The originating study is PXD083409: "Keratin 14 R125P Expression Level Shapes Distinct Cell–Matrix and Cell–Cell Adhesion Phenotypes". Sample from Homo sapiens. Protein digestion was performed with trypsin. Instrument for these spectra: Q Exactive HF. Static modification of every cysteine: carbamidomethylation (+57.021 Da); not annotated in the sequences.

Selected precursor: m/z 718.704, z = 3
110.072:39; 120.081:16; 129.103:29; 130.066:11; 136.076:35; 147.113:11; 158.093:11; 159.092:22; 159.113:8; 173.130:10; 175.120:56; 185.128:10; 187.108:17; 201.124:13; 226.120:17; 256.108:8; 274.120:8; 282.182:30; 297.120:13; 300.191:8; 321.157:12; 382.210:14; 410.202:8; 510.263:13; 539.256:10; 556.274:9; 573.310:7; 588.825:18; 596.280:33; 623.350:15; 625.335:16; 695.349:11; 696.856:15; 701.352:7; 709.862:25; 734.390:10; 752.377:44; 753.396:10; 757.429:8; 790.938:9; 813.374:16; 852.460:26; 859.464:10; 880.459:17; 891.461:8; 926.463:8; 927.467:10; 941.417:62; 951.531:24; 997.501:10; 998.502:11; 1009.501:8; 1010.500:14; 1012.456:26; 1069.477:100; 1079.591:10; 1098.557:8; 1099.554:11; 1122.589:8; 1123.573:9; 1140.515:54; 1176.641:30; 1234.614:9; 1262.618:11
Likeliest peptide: WSVHIAM[Oxidation]HPQVNIYSVTR
Confidence in the match: 90%
Mods: oxidation on M7
Calculated monoisotopic mass: 2153.0840 Da
Intensity explained: 27%
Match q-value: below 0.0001
Protein: Fascin (FSCN1, Q16658)
Position in protein: 132-149
Neutral mass: 2153.090 Da
Order not shown by the fragments: W1-S2, H4-H8, N12-I13, Y14-T17
Fragment matches: 110.072 (imm H), 136.076 (imm Y), 158.093 (y1-NH3+), 159.092 (imm W), 175.120 (y1+), 256.108 (b2-H2O+), 274.120 (b2+), 588.825 (y10++), 625.335 (y5+), 852.460 (y7+), 859.464 (y15-CH4SO++), 891.461 (y15++), 951.531 (y8+), 1079.591 (y9+), 1176.641 (y10+)